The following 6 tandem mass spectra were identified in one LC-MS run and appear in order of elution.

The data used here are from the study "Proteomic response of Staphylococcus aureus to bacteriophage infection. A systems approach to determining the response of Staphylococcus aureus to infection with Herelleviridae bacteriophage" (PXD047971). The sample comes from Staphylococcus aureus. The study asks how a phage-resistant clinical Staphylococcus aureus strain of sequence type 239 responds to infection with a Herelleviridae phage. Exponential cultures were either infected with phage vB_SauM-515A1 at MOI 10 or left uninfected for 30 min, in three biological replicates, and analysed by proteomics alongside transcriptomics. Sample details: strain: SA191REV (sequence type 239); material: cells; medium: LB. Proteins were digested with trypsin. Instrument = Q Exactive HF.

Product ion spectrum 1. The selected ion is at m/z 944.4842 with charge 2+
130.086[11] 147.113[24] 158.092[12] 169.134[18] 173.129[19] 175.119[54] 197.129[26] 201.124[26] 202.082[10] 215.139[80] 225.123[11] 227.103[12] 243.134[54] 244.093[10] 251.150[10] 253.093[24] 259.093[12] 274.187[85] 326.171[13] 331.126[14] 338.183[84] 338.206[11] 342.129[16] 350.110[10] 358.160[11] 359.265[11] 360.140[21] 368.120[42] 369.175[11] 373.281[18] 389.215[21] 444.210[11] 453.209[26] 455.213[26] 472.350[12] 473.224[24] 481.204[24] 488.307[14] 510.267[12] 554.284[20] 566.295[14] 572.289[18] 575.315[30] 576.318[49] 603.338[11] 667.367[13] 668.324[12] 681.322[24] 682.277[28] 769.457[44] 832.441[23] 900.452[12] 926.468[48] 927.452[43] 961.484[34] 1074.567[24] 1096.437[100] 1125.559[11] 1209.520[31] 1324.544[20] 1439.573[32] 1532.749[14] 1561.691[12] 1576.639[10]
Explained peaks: y1-NH3+ = 130.086 | y1+ = 147.113 | a2+ = 215.139 | b2-H2O+ = 225.123 | b2+ = 243.134 | internal SNE = 331.126 | b3-H2O+ = 338.206 | internal DEL = 358.160 | y3+ = 359.265 | internal ISNE = 444.210 | y4+ = 488.307 | y5+ = 603.338 | b6-H2O+ = 668.324 | y7+ = 832.441 | y8+ = 961.484 | y9+ = 1074.567 | y13+ = 1532.749
Sequences that fit:
- EIISNEQIETQDELVK: confident
Precursor mass error: +3.5 ppm | Intensity explained: 23% | From protein: Arginine repressor (argR, P63579) | Organism: Staphylococcus aureus

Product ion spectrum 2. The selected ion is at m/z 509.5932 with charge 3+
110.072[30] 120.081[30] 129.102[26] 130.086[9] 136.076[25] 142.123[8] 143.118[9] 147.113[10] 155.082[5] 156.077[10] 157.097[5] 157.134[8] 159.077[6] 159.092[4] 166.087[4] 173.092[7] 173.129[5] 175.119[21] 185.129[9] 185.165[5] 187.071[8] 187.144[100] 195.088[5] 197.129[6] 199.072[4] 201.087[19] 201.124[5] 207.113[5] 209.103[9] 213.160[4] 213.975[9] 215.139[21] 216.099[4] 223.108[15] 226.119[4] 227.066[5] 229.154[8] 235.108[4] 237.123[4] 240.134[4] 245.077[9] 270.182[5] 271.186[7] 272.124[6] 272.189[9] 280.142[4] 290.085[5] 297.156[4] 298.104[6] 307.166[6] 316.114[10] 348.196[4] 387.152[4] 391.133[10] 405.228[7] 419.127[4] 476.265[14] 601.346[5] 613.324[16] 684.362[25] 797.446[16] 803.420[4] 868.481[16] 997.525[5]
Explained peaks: immonium H = 110.072 | internal AL-CO = 157.134 | internal DA-CO = 159.077 | internal AE-CO = 173.092 | y1+ = 175.119 | internal AL = 185.129 | internal DA = 187.071 | a2+ = 187.144 | b2-H2O+ = 197.129 | internal AE = 201.087 | internal AH = 209.103 | b2+ = 215.139 | internal ED-H2O = 227.066 | internal ED = 245.077 | internal AEA = 272.124 | internal AHA = 280.142 | internal EDA-H2O = 298.104 | y5++ = 307.166 | internal EDA = 316.114 | internal DAEA = 387.152 | y3+ = 405.228 | y4+ = 476.265 | y5+ = 613.324 | y6+ = 684.362 | y7+ = 797.446 | y8+ = 868.481 | y9+ = 997.525
Sequences that fit:
- TLEDAEALAHAMVR: confident
Precursor mass error: +1.2 ppm | Intensity explained: 58% | From protein: Pyrimidine-nucleoside phosphorylase (pdp, Q99SC3) | Organism: Staphylococcus aureus

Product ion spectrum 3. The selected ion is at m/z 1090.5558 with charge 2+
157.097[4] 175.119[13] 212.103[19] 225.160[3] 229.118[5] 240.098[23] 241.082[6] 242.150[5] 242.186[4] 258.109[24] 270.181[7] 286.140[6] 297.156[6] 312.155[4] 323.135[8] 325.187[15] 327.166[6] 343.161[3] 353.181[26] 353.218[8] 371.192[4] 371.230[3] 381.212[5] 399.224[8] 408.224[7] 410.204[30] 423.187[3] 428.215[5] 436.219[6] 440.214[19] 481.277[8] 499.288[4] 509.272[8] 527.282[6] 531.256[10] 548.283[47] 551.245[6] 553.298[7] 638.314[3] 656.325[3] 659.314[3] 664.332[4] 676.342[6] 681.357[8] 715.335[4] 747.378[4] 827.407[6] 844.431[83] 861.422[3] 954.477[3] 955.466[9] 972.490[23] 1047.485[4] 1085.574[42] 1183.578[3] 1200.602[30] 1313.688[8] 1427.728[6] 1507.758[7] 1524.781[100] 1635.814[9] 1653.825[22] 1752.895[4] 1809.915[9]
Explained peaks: internal GV = 157.097 | y1+ = 175.119 | internal PN = 212.103 | internal VE = 229.118 | b2-H2O+ = 240.098 | b2-NH3+ = 241.082 | internal QL = 242.150 | b2+ = 258.109 | internal LGV = 270.181 | internal GVE = 286.140 | internal QPA = 297.156 | internal PNI = 325.187 | internal NID = 343.161 | b3-H2O+ = 353.181 | b3+ = 371.192 | internal LGVE = 399.224 | b4-H2O+ = 410.204 | b4+ = 428.215 | internal VEPN = 440.214 | a5+ = 499.288 | b5-H2O+ = 509.272 | b5+ = 527.282 | y4-NH3+ = 531.256 | y4+ = 548.283 | internal PNIDI = 553.298 | b6-H2O+ = 638.314 | b6+ = 656.325 | y5-NH3+ = 659.314 | y5+ = 676.342 | internal PNIDIQ = 681.357 | y6+ = 747.378 | y7+ = 844.431 | y8-H2O+ = 954.477 | y8-NH3+ = 955.466 | y8+ = 972.490 | y9+ = 1085.574 | y10-NH3+ = 1183.578 | y10+ = 1200.602 | y11+ = 1313.688 | y12+ = 1427.728 | y13-NH3+ = 1507.758 | y13+ = 1524.781 | y14-H2O+ = 1635.814 | y14+ = 1653.825 | y15+ = 1752.895 | y16+ = 1809.915
Sequences that fit:
- EQLGVEPNIDIQPAQPFER: confident
Precursor mass error: +2.8 ppm | Intensity explained: 88%

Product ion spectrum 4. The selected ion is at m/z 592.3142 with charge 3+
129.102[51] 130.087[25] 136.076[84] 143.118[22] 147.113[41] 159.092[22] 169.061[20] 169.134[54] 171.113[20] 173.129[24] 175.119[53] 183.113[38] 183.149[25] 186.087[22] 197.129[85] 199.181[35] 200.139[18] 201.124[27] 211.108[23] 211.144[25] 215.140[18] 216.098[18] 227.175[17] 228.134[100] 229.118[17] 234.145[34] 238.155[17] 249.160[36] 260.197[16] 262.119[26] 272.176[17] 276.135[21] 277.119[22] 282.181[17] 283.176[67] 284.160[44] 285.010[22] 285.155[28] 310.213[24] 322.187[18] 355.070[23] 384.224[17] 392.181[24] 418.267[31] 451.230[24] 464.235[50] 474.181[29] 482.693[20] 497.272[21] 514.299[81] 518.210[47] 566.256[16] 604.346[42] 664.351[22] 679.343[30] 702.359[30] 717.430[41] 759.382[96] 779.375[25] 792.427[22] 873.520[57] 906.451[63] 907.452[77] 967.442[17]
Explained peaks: y1-H2O+ = 129.102 | y1-NH3+ = 130.087 | y1+ = 147.113 | a2+ = 200.139 | b2-NH3+ = 211.108 | b2+ = 228.134 | y2+ = 234.145 | y4+ = 464.235 | y6+ = 664.351 | y7+ = 779.375 | y9+ = 967.442
Sequences that fit:
- LNIPVISAGMDTVTESK: probable
Precursor mass error: +1.4 ppm | Intensity explained: 18% | From protein: Inosine-5'-monophosphate dehydrogenase (guaB, P65169) | Organism: Staphylococcus aureus

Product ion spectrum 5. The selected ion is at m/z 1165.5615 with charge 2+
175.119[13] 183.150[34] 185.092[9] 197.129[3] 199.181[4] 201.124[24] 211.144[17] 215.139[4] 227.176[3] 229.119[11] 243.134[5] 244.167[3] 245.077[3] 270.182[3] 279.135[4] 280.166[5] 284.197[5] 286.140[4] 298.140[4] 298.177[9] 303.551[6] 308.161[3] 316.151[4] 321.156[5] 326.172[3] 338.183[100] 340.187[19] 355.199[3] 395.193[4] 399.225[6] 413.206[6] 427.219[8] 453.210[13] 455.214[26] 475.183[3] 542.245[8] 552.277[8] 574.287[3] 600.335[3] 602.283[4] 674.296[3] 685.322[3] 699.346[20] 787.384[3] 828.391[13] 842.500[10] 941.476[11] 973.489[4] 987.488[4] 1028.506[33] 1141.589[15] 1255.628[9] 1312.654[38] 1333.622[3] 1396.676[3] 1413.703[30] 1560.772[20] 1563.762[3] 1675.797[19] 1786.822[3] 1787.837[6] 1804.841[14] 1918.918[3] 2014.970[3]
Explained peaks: y1+ = 175.119 | internal PI-CO = 183.150 | internal SP = 185.092 | a2+ = 201.124 | internal PI = 211.144 | internal IE-CO = 215.139 | b2+ = 229.119 | internal IE = 243.134 | internal ED = 245.077 | internal ISP-H2O = 280.166 | b3-H2O+ = 298.140 | internal ISP = 298.177 | b3+ = 316.151 | y2-NH3+ = 321.156 | y2+ = 338.183 | internal PIE = 340.187 | b4-H2O+ = 395.193 | b4+ = 413.206 | internal SPIE = 427.219 | y3+ = 453.210 | internal PIED = 455.214 | y4+ = 552.277 | internal PIEDF = 602.283 | y5+ = 699.346 | y6+ = 828.391 | y7+ = 941.476 | y8+ = 1028.506 | y9+ = 1141.589 | y10+ = 1255.628 | y11+ = 1312.654 | y12-NH3+ = 1396.676 | y12+ = 1413.703 | y13+ = 1560.772 | y14+ = 1675.797 | y15-H2O+ = 1786.822 | y15+ = 1804.841 | y17+ = 2014.970
Sequences that fit:
- DISPIEDFTGNLSLEFVDYR: confident
Precursor mass error: -1.3 ppm | Intensity explained: 84% | From protein: DNA-directed RNA polymerase subunit beta (rpoB, Q932F8) | Organism: Staphylococcus aureus

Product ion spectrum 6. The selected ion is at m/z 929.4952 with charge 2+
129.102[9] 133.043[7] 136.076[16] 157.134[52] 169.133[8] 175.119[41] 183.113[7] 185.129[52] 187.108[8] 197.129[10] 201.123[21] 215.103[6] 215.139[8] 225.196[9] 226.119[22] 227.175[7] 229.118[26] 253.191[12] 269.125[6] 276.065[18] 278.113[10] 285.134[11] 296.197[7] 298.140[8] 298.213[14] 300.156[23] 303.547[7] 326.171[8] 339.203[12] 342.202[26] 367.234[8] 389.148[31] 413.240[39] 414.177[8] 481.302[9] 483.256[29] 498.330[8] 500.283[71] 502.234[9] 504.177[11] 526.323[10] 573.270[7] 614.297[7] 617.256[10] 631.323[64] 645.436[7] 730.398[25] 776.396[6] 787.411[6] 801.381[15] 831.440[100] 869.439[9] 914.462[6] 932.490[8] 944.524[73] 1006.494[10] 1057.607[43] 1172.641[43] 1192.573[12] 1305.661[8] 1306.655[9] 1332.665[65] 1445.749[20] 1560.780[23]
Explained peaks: immonium C(cam) = 133.043 | a2+ = 157.134 | internal PV-CO = 169.133 | y1+ = 175.119 | internal TV-H2O = 183.113 | b2+ = 185.129 | internal PV = 197.129 | internal TV = 201.123 | internal IT = 215.139 | internal LL = 227.175 | internal LD = 229.118 | internal C(+57.02)D = 276.065 | b3+ = 298.213 | internal PVE = 326.171 | internal LLD = 342.202 | internal DLC(+57.02) = 389.148 | b4+ = 413.240 | y4-NH3+ = 483.256 | a5+ = 498.330 | y4+ = 500.283 | internal LDLC(+57.02) = 502.234 | internal DLC(+57.02)D = 504.177 | b5+ = 526.323 | y5-NH3+ = 614.297 | y5+ = 631.323 | y6+ = 730.398 | b7+ = 801.381 | y7+ = 831.440 | b8+ = 914.462 | y8+ = 944.524 | y9+ = 1057.607 | y10+ = 1172.641 | y11+ = 1332.665 | y12+ = 1445.749 | y13+ = 1560.780
Sequences that fit:
- ALLDLC(+57.02)DLITVMPVER: confident
Precursor mass error: +1.0 ppm | Intensity explained: 78% | From protein: Uncharacterized protein SAV1409 (SAV1409, Q99U78) | Organism: Staphylococcus aureus